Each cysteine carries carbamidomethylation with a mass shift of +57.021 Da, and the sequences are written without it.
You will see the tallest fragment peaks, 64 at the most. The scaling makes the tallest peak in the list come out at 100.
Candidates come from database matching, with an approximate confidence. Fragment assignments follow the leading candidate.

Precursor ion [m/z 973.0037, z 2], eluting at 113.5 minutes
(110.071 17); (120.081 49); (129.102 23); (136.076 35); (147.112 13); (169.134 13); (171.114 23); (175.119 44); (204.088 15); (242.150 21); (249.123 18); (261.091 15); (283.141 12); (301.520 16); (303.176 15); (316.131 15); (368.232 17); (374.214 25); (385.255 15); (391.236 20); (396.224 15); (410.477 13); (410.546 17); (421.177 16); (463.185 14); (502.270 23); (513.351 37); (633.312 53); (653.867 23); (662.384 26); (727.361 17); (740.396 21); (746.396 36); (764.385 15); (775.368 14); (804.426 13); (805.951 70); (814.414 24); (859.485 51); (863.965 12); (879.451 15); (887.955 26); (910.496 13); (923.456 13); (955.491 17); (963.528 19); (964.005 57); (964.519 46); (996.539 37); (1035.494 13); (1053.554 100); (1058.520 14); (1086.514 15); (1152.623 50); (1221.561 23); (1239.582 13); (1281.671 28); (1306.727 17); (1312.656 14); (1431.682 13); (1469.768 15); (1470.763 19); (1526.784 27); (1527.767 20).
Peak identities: 1053.554 (y10) | 964.005 (p-H2O(2+)) | 633.312 (y6) | 859.485 (y8) | 1152.623 (y11) | 120.081 (imm(F)) | 175.119 (y1) | 996.539 (y9) | 746.396 (y7) | 1281.671 (y12) | 1526.784 (y15) | 887.955 (y17(2+)) | 374.214 (y4) | 814.414 (y16(2+)) | 502.270 (y5) | 171.114 (b2) | 1470.763 (y14 isotope) | 249.123 (int. FT) | 110.071 (imm(H)) | 303.176 (y3) | 1469.768 (y14) | 879.451 (y17-NH3(2+)) | 1086.514 (b11) | 775.368 (b8-H2O) | 1058.520 (a11) | 923.456 (y18(2+))
Assignment: VAFTGSTEVGHLIMQAAGR
Confidence in the match: near certain
PTMs: none
Calculated mass: 1943.9887 Da
Mass error: +2.1 ppm
Intensity explained: 52%
Protein match: Aldehyde dehydrogenase domain-containing protein (DPMN_137924, A0A9D4G3C8)
Position in protein: 226-244
Observed mass: 1943.993 Da

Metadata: The analysed material came from Dreissena rostriformis bugensis. Digestion protease: trypsin. The mass spectrometer was Q Exactive HF-X.